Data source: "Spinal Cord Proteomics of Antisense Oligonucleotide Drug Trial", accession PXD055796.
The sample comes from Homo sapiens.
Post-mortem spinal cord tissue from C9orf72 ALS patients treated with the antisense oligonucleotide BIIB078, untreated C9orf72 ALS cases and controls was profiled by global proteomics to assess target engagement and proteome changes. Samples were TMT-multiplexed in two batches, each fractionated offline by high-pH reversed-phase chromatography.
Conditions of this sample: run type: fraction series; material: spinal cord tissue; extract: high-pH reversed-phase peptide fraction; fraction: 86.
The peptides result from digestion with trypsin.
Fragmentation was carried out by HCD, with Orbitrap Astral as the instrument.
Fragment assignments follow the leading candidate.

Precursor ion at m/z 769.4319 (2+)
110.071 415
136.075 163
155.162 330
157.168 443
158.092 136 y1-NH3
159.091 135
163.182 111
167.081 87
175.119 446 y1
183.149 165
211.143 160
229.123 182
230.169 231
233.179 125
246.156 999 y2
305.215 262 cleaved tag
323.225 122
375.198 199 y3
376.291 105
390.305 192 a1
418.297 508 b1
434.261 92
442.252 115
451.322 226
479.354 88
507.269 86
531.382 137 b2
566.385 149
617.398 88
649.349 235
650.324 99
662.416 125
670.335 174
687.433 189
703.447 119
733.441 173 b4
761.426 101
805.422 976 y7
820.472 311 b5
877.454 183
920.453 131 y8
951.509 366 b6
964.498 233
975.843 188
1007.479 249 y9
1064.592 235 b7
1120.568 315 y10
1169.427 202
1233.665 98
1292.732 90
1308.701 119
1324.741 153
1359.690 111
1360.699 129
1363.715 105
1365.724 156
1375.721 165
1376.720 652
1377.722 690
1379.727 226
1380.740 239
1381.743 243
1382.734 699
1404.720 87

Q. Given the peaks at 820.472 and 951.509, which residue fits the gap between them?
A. The gap equals 131.037 and corresponds to methionine (M), which has a residue mass of 131.040.

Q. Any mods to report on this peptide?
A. Yes, report a TMTpro tag on the N-terminus.

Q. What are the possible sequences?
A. [+304.2071]-LLSDSMLVEAR
Chance of being right: 0.99